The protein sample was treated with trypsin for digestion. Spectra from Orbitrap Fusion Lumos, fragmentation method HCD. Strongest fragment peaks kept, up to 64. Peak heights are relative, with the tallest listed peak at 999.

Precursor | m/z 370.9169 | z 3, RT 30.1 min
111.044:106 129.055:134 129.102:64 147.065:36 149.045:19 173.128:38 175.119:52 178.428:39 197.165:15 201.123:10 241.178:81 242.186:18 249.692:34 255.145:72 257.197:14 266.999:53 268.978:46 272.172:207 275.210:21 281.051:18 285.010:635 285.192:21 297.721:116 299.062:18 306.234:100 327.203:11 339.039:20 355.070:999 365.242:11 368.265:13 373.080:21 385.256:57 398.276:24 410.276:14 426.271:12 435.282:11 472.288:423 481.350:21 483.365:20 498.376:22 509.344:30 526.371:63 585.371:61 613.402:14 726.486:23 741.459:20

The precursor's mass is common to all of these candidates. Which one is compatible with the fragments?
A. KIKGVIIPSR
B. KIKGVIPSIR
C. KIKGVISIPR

C. Ion types: b and y; matched: 7 for A, 7 for B and 10 for C.

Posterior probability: 0.99
Fragment matches:
175.119,y1
242.186,b2
255.145,y2-NH3
272.172,y2
285.192,KGV internal
365.242,precursor-NH3 3+
385.256,y3
398.276,IKGV internal
410.276,b4-NH3
435.282,y8 2+
472.288,y4
498.376,a5
509.344,b5-NH3
526.371,b5
585.371,y5
726.486,b7
741.459,y7